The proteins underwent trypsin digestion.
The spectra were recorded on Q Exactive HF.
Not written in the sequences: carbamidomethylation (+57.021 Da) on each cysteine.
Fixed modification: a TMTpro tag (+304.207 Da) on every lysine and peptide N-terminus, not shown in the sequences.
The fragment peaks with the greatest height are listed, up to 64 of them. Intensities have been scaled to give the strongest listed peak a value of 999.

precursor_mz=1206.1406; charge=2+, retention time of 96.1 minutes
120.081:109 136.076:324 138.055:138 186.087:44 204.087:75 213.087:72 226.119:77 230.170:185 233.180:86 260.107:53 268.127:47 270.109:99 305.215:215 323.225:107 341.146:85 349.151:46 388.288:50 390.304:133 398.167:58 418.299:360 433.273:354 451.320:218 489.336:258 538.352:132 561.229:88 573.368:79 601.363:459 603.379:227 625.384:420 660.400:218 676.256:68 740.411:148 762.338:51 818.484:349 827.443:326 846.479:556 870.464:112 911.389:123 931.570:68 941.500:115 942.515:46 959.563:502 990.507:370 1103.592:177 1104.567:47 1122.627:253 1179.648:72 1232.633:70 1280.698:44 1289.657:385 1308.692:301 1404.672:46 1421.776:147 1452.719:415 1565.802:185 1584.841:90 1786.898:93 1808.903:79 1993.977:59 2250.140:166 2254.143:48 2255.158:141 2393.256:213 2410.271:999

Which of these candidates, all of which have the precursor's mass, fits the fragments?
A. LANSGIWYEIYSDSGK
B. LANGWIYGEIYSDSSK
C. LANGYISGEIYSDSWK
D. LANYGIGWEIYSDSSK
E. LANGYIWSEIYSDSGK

Chosen: B (LANGWIYGEIYSDSSK).

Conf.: 99%
Peaks accounted for: 451.320 [y1], 538.352 [y2], 625.384 [y3], 740.411 [y4], 827.443 [y5], 990.507 [y6], 1103.592 [y7], 1232.633 [y8], 1289.657 [y9], 1452.719 [y10], 1565.802 [y11], 1808.903 [y13], 1993.977 [y15], 418.299 [b1], 489.336 [b2], 603.379 [b3], 660.400 [b4], 846.479 [b5], 959.563 [b6], 1122.627 [b7], 1179.648 [b8], 1308.692 [b9], 1421.776 [b10], 1584.841 [b11], 1786.898 [b13], 390.304 [a1], 818.484 [a5], 931.570 [a6], 1280.698 [a9], 186.087 [int. AN], 136.076 [immonium Y], 305.215 [intact tag]